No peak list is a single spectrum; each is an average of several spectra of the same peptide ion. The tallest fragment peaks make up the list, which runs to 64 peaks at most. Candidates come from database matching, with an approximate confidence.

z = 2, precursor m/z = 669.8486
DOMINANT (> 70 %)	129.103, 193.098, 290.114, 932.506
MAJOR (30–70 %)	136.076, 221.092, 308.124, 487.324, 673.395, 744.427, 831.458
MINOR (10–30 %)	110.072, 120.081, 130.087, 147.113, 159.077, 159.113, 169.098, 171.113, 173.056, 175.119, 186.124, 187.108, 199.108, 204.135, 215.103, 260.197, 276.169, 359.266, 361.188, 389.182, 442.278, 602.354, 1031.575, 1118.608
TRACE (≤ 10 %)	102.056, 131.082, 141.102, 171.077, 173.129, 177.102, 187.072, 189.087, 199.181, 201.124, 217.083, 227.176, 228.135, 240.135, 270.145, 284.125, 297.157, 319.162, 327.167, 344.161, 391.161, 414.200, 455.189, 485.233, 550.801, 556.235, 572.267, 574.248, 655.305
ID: GYSVTSAADGAVLK (prob. 99%)
Modified residues: none | Chemical formula: C58H95N15O21
Labelled peaks:
y(1)-H2O	129.10
y(1)-NH3	130.09
int. SA-CO	131.08
immonium Y	136.08
y(1)	147.11
int. SA	159.08
int. SV-CO	159.11
int. SV-H2O	169.10
int. TS-H2O	171.08
int. AV	171.11
int. DG	173.06
int. VT-CO	173.13
int. AD	187.07
int. SV	187.11
int. TS	189.09
a(2)	193.10
int. VT	201.12
b(2)	221.09
int. GAV	228.14
y(2)	260.20
b(3)-H2O	290.11
b(3)	308.12
y(3)	359.27
b(4)-H2O	389.18
y(5)	487.32
y(12)-H2O 2+	550.80
y(6)	602.35
y(7)	673.40
y(8)	744.43
y(9)	831.46
y(10)	932.51
y(11)	1031.58
y(12)	1118.61

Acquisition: Taxonomy: Escherichia coli. Tandem mass spectra were obtained by HCD.